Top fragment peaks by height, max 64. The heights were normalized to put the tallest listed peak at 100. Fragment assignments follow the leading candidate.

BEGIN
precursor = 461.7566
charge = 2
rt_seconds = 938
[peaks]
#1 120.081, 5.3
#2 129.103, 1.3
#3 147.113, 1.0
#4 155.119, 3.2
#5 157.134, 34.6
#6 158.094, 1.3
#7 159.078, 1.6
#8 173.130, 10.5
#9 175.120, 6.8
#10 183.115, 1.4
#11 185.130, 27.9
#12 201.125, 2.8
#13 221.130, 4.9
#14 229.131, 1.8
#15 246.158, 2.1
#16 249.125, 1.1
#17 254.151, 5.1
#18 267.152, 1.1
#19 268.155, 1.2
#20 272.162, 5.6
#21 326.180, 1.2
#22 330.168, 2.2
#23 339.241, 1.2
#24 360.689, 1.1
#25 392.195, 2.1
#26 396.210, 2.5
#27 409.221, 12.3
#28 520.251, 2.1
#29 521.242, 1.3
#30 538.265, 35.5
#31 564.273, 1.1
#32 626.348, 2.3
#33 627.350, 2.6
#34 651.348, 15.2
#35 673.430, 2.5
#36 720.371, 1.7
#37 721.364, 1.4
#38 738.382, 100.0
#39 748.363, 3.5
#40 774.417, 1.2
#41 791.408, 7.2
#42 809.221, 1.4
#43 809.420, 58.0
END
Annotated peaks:
157.134 a_2
158.094 y_1-NH3
159.078 internal-AS
173.130 internal-SI-CO
175.120 y_1
183.115 internal-SI-H2O
185.130 b_2
201.125 internal-SI
229.131 y_2-NH3
246.158 y_2
254.151 b_3-H2O
272.162 b_3
326.180 y_5 2+
330.168 internal-SIE
360.689 y_6-H2O 2+
392.195 y_3-NH3
396.210 y_7-H2O 2+
409.221 y_3
520.251 y_4-H2O
521.242 y_4-NH3
538.265 y_4
651.348 y_5
720.371 y_6-H2O
738.382 y_6
791.408 y_7-H2O
809.420 y_7
Sequence: IASIEYAR (99%)
Molecular formula: C41H67N11O13 | Bond coverage: 7 of 7 | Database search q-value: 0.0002 | Source protein: CTP synthase (pyrG, A0A4P6HL46)

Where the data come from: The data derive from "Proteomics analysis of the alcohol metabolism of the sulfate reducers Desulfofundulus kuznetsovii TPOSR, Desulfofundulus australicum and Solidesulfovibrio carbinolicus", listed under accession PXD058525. Sample details: material: cells; genotype: wild type; treatment: electron donor: ethanol; dose: 20 mM; medium: sulfate basal medium with cobalt and vitamin B12; time: mid-exponential phase. The peptides result from digestion with trypsin. Spectra were recorded on Orbitrap Exploris 480 using HCD fragmentation.